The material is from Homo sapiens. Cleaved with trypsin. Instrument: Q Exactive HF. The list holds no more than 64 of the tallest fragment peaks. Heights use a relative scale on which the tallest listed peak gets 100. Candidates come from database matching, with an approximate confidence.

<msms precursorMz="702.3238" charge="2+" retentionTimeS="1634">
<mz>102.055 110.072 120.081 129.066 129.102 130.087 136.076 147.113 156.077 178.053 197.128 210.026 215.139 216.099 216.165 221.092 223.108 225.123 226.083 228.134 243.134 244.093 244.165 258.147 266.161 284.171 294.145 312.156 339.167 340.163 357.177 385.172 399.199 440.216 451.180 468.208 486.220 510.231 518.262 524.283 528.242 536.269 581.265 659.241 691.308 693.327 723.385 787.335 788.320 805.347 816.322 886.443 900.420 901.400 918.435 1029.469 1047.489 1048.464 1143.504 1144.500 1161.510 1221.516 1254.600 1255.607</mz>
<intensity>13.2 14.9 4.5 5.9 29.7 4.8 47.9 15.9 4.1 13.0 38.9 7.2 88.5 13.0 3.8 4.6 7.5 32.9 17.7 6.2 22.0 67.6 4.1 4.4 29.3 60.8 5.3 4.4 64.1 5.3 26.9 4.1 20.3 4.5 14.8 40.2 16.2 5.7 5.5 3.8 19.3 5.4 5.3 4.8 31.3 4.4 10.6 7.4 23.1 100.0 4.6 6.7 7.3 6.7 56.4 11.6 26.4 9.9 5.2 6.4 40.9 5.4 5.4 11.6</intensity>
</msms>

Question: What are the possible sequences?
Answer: Q[Deamidated]LNEINYEDHK
Assignment confidence: confident, 99%

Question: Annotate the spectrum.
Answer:
102.055	a1
110.072	immonium H
129.102	y1-H2O
130.087	y1-NH3
136.076	immonium Y
147.113	y1
215.139	a2
216.099	internal NE-CO
225.123	b2-H2O
226.083	internal NE-H2O
228.134	internal LN
243.134	b2
244.093	internal NE
266.161	y2-H2O
284.171	y2
339.167	b3-H2O
357.177	b3
399.199	y3
468.208	b4-H2O
486.220	b4
510.231	y4-H2O
528.242	y4
581.265	y9++
691.308	y5
693.327	prec-H2O++
787.335	y6-H2O
788.320	y6-NH3
805.347	y6
900.420	y7-H2O
901.400	y7-NH3
918.435	y7
1029.469	y8-H2O
1047.489	y8
1143.504	y9-H2O
1144.500	y9-NH3
1161.510	y9

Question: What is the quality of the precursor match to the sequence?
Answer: We calculate m/z 702.3255, so the error is -2.4 ppm.

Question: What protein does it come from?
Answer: Complement factor B (CFB, P00751), residues 338 to 348.